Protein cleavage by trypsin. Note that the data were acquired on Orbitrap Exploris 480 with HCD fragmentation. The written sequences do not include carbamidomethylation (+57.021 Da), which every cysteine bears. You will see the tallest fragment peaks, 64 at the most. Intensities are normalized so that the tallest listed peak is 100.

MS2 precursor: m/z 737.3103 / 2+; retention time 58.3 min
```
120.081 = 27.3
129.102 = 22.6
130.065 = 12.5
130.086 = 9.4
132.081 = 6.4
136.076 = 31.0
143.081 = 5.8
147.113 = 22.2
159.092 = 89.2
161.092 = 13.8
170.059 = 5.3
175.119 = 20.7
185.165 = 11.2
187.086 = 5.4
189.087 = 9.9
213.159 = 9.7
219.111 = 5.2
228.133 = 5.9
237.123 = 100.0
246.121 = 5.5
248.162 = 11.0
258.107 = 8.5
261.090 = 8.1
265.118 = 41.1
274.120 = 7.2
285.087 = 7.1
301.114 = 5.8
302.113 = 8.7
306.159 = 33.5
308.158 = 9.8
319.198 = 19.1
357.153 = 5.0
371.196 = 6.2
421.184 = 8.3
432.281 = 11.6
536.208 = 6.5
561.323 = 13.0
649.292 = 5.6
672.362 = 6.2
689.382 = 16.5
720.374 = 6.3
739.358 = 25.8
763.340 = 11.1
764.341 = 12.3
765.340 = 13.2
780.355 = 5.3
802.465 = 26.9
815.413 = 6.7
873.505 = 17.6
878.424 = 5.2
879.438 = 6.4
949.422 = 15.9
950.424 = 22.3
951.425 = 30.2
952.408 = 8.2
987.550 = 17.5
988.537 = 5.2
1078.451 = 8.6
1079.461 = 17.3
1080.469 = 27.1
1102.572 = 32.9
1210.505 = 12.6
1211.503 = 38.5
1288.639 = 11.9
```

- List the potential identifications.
  1) TYMEWNIDDMR (prob. 0.99)

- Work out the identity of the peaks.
  175.119 -> y1+, 306.159 -> y2+, 421.184 -> y3+, 536.208 -> y4+, 649.292 -> y5+, 763.340 -> y6+, 949.422 -> y7+, 1078.451 -> y8+, 265.118 -> b2+, 237.123 -> a2+, 136.076 -> imm(Y), 159.092 -> imm(W)

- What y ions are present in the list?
  y1, y2, y3, y4, y5, y6, y7 and y8.

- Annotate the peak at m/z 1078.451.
  For m/z 1078.451, the assignment is y8+: the last 8 residues (EWNIDDMR), charge 1+.

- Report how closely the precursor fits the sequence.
  From the calculated m/z, 737.3105, an error of -0.3 ppm follows.

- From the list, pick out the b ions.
  b2.